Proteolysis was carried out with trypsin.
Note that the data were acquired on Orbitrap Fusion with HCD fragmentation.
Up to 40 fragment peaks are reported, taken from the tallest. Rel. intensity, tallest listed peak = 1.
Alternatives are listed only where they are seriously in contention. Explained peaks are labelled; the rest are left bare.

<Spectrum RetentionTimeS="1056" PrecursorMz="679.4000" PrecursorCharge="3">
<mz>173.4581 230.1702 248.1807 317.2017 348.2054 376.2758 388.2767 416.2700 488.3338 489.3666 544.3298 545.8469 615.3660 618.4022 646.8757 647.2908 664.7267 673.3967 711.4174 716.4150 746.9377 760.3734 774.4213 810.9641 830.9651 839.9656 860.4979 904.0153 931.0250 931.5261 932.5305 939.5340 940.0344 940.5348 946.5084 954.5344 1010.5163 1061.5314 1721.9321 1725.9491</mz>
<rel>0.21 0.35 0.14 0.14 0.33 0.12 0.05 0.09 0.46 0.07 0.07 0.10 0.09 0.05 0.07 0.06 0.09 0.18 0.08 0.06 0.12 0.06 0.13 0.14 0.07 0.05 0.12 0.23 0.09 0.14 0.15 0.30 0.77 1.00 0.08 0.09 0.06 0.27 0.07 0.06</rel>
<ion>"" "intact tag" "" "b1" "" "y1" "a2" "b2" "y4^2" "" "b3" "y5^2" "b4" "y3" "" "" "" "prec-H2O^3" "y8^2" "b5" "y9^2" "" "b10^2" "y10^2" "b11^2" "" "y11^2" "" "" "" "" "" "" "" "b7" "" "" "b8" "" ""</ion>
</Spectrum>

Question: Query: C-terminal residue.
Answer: K, lysine.

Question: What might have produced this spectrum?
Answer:
1. (tmt)-SVQATTEN(deam)K(tmt)ELK(tmt) [very strong, 99%]

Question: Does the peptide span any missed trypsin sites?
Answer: 1 skipped, after K9.

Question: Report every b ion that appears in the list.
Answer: b1, b2, b3, b4, b5, b7, b8, b10 and b11.

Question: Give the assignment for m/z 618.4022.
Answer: m/z 618.4022, ion y3, the last 3 residues (ELK), charge 1+.

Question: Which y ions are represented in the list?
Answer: y1, y3, y4, y5, y8, y9, y10 and y11.